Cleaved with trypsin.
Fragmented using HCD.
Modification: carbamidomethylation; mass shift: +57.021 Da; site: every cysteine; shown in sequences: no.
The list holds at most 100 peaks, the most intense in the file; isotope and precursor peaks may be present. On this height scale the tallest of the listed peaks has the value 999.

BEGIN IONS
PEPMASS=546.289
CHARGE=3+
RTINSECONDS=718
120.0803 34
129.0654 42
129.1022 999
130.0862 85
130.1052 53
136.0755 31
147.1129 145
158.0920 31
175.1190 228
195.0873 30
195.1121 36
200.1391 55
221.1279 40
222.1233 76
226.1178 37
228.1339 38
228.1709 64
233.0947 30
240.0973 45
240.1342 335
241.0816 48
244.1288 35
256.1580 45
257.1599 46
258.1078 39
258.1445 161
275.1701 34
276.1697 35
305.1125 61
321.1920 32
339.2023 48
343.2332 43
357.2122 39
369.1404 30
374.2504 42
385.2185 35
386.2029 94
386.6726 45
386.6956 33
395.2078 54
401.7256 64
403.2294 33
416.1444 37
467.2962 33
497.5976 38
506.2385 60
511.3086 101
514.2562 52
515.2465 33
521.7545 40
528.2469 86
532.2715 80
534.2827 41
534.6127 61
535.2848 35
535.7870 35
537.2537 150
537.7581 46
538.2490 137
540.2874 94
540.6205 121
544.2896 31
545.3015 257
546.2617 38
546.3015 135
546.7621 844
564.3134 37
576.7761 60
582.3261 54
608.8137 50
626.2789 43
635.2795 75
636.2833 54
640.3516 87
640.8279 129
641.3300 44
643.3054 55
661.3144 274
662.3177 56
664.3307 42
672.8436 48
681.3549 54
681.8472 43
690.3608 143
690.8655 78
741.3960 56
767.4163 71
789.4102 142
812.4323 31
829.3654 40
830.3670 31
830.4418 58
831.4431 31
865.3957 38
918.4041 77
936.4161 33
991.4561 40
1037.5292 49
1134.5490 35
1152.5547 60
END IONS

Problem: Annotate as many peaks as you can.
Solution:
120.0803,imm F
129.1022,y(1)-18
130.0862,y(1)-17
130.1052,y(1)-18 M+1
147.1129,y(1)
228.1709,KV internal
240.0973,EQ-18 internal
240.1342,b(2)-18
244.1288,KD internal
257.1599,y(2)-18
258.1078,EQ internal
258.1445,b(2)
275.1701,y(2)
276.1697,FK internal
339.2023,b(3)-18
357.2122,b(3)
385.2185,y(3)-18
386.2029,y(3)-17
386.6956,y(6)-17(2+)
395.2078,y(6)(2+)
403.2294,y(3)
467.2962,b(4)-18
514.2562,y(4)-18
515.2465,y(4)-17
532.2715,y(4)
540.2874,parent-18(3+)
540.6205,parent-18(3+) M+1
544.2896,b(9)-18(2+)
576.7761,y(9)(2+)
582.3261,b(5)-18
608.8137,b(10)-18(2+)
640.8279,y(10)(2+)
641.3300,y(10)(2+) M+1
643.3054,y(5)-18
661.3144,y(5)
662.3177,y(5) M+1
672.8436,b(11)-18(2+)
681.3549,y(11)-18(2+)
681.8472,b(11)(2+)
690.3608,y(11)(2+)
690.8655,y(11)(2+) M+1
789.4102,y(6)
830.4418,b(7)-18
831.4431,b(7)-18 M+1
1037.5292,y(8)
1134.5490,y(9)-18
1152.5547,y(9)

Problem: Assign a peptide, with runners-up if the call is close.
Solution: EKVKDTFKEEQQK
Conf.: high

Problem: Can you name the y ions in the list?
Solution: y1, y2, y3, y4, y5, y6, y8, y9, y10 and y11.

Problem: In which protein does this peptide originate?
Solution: Glycerol-3-phosphate acyltransferase 4 (GPAT4, Q86UL3), residues 428 to 440.

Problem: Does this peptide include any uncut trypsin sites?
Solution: No cut occurred after K2, K4 and K8, so the count is 3.

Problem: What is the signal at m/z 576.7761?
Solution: Peak m/z 576.7761 -> y(9)(2+): the last 9 residues (DTFKEEQQK), charge 2+.